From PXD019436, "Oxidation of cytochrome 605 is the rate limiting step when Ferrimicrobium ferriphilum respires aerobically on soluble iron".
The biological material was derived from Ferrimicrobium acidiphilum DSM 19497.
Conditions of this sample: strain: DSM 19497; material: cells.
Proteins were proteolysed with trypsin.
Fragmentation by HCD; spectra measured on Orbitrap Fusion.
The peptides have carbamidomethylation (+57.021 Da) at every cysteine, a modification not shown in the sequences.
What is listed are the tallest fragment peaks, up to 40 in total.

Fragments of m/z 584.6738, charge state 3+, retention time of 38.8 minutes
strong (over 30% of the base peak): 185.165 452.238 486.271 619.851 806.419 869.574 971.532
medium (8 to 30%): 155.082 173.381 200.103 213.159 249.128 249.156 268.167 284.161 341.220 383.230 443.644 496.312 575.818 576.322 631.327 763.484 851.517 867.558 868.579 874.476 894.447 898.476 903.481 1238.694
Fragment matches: y_3 +PPK at 341.220, y_8 at 874.476, y_9 +P at 971.532, y_9^2+ at 486.271, y_12 +PGL at 1238.694, y_12^2+ at 619.851, b_2 +VL at 213.159, b_4-18 at 383.230, b_5-18 at 496.312, a_2 at 185.165, internal PG at 155.082, internal IPG at 268.167, internal PPDLAH at 631.327
Possible sequences:
1. VLTSIPGLPPDLAHPPK (prob. 0.90)
Modifications: none
Elemental formula: C82H134N20O22
Calculated mass: 1750.9982 Da
Mass error: +0.8 ppm
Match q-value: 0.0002
Protein's organism: Ferrimicrobium acidiphilum
Stretches of unproven order: V1-L2, T3-I5, P6-L8, P10-H14, P15-K17